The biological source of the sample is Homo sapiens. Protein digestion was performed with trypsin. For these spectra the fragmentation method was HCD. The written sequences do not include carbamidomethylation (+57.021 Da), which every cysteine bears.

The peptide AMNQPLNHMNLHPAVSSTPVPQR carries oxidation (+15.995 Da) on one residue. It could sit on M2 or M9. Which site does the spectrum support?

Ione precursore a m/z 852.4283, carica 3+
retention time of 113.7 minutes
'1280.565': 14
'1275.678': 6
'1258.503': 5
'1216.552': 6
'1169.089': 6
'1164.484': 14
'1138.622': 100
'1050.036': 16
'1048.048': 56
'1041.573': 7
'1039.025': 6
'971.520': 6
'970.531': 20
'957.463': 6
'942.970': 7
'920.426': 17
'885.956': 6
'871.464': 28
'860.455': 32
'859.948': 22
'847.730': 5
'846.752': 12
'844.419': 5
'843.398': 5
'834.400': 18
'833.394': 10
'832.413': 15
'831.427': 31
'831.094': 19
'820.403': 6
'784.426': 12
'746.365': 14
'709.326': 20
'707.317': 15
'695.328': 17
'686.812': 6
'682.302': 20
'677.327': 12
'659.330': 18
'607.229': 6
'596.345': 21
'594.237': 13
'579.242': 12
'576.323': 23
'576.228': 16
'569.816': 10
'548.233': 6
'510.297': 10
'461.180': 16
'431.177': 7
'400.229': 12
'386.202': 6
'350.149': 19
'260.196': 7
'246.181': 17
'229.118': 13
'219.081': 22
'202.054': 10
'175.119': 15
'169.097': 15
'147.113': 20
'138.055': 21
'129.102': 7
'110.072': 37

The signal assigned to b2 at 219.081, b4 at 461.180 and y19^2 at 1048.048 is compatible with M2 and not with M9. The answer is M2, corresponding to AM(ox)NQPLNHMNLHPAVSSTPVPQR.

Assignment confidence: 0.99
Marked peaks: 110.072 (Imm-H), 169.097 (internal PA), 175.119 (y1), 219.081 (b2), 400.229 (y3), 461.180 (b4), 569.816 (y11^2), 596.345 (y5), 709.326 (b12^2), 784.426 (y7), 831.094 (precursor-64^3), 831.427 (precursor-64^3 M+1), 834.400 (b15-17^2), 846.752 (precursor-17^3), 871.464 (y8), 885.956 (y16^2), 942.970 (y17^2), 970.531 (y9), 1039.025 (y19-18^2), 1041.573 (y10), 1048.048 (y19^2), 1138.622 (y11), 1169.089 (y21^2), 1275.678 (y12), 1280.565 (b11)